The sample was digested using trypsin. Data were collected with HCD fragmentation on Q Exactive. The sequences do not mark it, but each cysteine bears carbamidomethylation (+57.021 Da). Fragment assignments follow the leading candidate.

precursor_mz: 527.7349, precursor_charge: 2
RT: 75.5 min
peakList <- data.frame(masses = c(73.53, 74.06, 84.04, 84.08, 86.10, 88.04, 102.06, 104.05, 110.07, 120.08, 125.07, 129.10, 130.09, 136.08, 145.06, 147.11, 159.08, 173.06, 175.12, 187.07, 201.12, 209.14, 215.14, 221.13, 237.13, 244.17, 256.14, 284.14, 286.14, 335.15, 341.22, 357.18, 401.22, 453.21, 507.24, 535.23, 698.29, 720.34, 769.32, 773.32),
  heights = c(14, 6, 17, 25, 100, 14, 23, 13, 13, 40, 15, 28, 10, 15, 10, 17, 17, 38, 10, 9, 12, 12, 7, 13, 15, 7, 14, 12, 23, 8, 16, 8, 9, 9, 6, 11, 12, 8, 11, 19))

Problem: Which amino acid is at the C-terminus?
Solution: Arginine (R).

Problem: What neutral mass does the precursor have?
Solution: First m/z − 1.00728, then × 2: 1053.455 Da.

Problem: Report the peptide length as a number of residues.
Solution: Length: 8 residues.

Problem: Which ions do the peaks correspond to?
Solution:
m/z 175.12: y1 +R
m/z 335.15: y2 +C
m/z 535.23: y4 +AE
m/z 698.29: y5 +Y
m/z 769.32: y6 +A
m/z 173.06: b1 +(+43.01)-E
m/z 286.14: b2 +L
m/z 357.18: b3 +A
m/z 145.06: a1
m/z 84.04: E-H2O immonium
m/z 86.10: L/I immonium
m/z 102.06: E immonium
m/z 136.08: Y immonium

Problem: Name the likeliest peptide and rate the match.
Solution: (+43.01)-ELAYAECR
Posterior probability: 90%

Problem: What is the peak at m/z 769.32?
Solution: The ion at m/z 769.32 is y6, corresponding to the last 6 residues (AYAECR), charge 1+.

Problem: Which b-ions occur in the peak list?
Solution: b1, b2 and b3.